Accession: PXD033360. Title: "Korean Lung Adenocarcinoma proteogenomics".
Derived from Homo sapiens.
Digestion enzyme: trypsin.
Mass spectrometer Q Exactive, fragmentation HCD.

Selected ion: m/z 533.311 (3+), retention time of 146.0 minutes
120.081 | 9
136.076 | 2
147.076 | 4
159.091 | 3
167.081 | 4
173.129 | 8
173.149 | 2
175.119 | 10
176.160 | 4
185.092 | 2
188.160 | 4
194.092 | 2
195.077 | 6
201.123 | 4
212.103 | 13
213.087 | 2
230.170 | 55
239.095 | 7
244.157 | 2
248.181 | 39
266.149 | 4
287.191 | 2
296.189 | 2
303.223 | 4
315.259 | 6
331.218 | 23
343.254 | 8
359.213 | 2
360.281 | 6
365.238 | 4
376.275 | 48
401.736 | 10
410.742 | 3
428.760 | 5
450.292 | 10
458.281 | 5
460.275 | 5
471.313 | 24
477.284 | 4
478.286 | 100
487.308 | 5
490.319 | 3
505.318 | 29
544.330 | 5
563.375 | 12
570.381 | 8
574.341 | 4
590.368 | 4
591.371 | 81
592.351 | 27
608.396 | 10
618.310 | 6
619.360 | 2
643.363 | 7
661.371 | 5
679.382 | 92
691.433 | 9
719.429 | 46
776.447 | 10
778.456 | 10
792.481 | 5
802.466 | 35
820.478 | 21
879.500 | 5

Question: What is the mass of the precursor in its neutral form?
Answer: It comes to 1596.911 Da, via (m/z − 1.00728) × 3.

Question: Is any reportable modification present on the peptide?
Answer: Yes, report a TMT 6/10/11-plex tag on the N-terminus and a TMT 6/10/11-plex tag on K10.

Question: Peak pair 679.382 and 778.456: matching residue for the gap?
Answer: Taking the difference yields 99.074, in agreement with valine (V), residue mass 99.068.

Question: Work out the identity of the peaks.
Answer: 376.275 = y1 | 505.318 = y2 | 592.351 = y3 | 679.382 = y4 | 778.456 = y5 | 879.500 = y6 | 331.218 = b1 | 478.286 = b2 | 591.371 = b3 | 719.429 = b4 | 820.478 = b5 | 487.308 = y2-18 | 244.157 = y2-18^2+ | 574.341 = y3-18 | 661.371 = y4-18 | 460.275 = b2-18 | 802.466 = b5-18 | 303.223 = a1 | 450.292 = a2 | 563.375 = a3 | 691.433 = a4 | 792.481 = a5 | 173.129 = internal TV-28 | 201.123 = internal TV | 120.081 = imm(F) | 230.170 = whole tag

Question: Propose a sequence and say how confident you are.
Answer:
- [TMT6plex]-TFLQTVSSEK[TMT6plex] [0.99]

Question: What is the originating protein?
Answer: Large ribosomal subunit protein mL53 (MRPL53, Q96EL3), residues 32 to 41.

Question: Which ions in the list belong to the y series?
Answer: y1, y2, y3, y4, y5 and y6.

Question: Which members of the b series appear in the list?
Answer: b1, b2, b3, b4 and b5.